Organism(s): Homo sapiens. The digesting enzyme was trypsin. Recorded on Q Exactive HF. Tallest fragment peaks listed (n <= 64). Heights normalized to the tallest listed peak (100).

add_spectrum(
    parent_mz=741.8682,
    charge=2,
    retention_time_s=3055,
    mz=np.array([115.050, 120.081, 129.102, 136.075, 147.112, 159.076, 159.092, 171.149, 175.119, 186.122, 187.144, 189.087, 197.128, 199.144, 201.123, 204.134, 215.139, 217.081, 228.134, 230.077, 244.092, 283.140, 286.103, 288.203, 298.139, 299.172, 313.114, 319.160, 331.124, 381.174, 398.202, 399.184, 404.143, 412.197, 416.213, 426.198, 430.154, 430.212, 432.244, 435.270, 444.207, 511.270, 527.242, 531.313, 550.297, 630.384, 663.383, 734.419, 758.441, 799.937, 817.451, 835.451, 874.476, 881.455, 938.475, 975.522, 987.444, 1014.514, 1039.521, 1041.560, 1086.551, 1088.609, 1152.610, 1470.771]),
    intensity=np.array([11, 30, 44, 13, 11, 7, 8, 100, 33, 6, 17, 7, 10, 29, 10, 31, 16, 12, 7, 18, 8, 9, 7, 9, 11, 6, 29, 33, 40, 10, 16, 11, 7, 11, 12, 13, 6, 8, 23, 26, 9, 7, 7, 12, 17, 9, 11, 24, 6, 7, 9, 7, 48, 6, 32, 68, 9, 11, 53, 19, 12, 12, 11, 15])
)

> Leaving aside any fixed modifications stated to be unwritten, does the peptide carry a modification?
Yes. Mods: deamidation on N3, oxidation on M8 and deamidation on N11.

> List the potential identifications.
GGN(deam)TLTGM(ox)ALN(deam)FIR - 98%

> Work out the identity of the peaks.
y1: 175.119
y2: 288.203
y3: 435.270
y4: 550.297
y5: 663.383
y6: 734.419
y7: 881.455
y8: 938.475
y9: 1039.521
y10: 1152.610
b2: 115.050
b3: 230.077
b4: 331.124
b5: 444.207
y7-CH4SO: 817.451
y8-CH4SO: 874.476
y9-CH4SO: 975.522
y10-CH4SO: 1088.609
b4-H2O: 313.114
b5-H2O: 426.198
b6-H2O: 527.242
a5: 416.213
Imm-F: 120.081

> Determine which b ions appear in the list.
b2, b3, b4 and b5.

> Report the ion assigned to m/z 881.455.
m/z 881.455 = y7; the last 7 residues (MALNFIR), charge 1+.

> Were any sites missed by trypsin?
Zero missed sites.